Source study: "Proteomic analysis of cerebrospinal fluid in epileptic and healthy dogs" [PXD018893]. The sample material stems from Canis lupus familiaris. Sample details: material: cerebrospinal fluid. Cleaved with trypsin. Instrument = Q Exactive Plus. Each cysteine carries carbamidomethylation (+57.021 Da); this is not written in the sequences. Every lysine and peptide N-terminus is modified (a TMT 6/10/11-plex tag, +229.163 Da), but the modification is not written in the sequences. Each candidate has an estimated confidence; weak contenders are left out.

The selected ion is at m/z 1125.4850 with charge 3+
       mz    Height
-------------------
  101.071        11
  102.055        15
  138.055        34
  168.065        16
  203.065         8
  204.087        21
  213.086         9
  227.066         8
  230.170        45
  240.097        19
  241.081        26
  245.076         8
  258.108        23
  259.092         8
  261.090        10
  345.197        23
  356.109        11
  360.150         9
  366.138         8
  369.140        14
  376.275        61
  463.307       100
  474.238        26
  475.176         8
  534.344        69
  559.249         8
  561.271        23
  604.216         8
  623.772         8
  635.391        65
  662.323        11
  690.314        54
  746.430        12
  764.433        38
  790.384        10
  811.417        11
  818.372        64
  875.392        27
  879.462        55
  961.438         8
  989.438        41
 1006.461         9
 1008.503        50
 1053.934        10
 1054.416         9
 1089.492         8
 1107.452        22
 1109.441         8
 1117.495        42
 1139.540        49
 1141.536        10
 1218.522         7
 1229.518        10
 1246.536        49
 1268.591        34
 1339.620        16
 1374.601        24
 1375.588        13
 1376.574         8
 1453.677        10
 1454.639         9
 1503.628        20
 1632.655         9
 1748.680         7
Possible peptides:
  DESEQGNQEQEEDSSNAEMEDETASK (confidence 99%)
Theoretical neutral mass: 3373.4265 Da
Error: +2.0 ppm
Matched intensity: 80%
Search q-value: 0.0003
Protein: SPARC (SPARCL1, A0A8P0PH25)
Protein's organism: Canis lupus
Fragment ions:
| m/z | ion |
|---|---|
| 101.071 | immonium Q |
| 102.055 | immonium E |
| 203.065 | DS internal |
| 227.066 | ED-H2O internal |
| 230.170 | whole tag |
| 240.097 | EQ-H2O internal |
| 241.081 | EE-H2O internal |
| 245.076 | ED internal |
| 258.108 | EQ internal |
| 259.092 | EE internal |
| 261.090 | EM internal |
| 345.197 | b1 |
| 360.150 | SSNA internal |
| 376.275 | y1 |
| 463.307 | y2 |
| 474.238 | b2 |
| 534.344 | y3 |
| 561.271 | b3 |
| 635.391 | y4 |
| 690.314 | b4 |
| 746.430 | y5-H2O |
| 764.433 | y5 |
| 818.372 | b5 |
| 875.392 | b6 |
| 879.462 | y6 |
| 961.438 | a7 |
| 989.438 | b7 |
| 1008.503 | y7 |
| 1089.492 | a8 |
| 1117.495 | b8 |
| 1139.540 | y8 |
| 1229.518 | b9-NH3 |
| 1246.536 | b9 |
| 1268.591 | y9 |
| 1339.620 | y10 |
| 1374.601 | b10 |
| 1453.677 | y11 |
| 1503.628 | b11 |